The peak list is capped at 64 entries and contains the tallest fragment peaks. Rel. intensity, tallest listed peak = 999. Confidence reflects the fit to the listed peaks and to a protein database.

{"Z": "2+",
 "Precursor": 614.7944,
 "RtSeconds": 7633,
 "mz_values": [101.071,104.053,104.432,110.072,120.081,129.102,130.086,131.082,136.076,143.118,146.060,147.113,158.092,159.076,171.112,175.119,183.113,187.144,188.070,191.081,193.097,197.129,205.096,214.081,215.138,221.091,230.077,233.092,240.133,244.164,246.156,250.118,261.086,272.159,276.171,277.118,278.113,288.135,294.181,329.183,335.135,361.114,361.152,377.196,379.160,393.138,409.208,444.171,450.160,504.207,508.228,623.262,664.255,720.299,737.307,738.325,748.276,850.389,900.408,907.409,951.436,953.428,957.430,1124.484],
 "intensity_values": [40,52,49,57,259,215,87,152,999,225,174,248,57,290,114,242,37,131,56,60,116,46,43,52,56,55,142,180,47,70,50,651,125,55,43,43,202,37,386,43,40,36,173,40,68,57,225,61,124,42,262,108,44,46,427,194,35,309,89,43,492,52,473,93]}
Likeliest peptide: TGIGYNDVDFK, probability 0.99
Calculated mass: 1227.5772 Da
Error: -2.4 ppm
Bonds covered: 6 of 10
Protein match: N-acetyltransferase YedL (L490_3623, A0ABR4RMM7)
Protein positions: 32-42
Organism: Bordetella bronchiseptica
Precursor neutral mass: 1227.574 Da
Specificity: one end was not made by the enzyme
Order taken from the database: T1-G2, Y5-V8
Peaks accounted for:
- 120.081: imm(F)
- 129.102: y1-H2O
- 130.086: y1-NH3
- 131.082: a2
- 136.076: imm(Y)
- 147.113: y1
- 159.076: b2
- 244.164: a3
- 272.159: b3
- 276.171: y2-H2O
- 294.181: y2
- 329.183: b4
- 335.135: int GYN
- 393.138: int YND
- 409.208: y3
- 444.171: int NDVD
- 450.160: int GYND
- 900.408: y7
- 957.430: y8

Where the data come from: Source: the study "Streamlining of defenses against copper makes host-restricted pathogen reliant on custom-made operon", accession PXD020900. Species sampled: Bordetella bronchiseptica. Recorded for this sample: material: cells; medium: Stainer-Scholte medium. Proteolysis: trypsin. Tandem mass spectra were obtained on Q Exactive.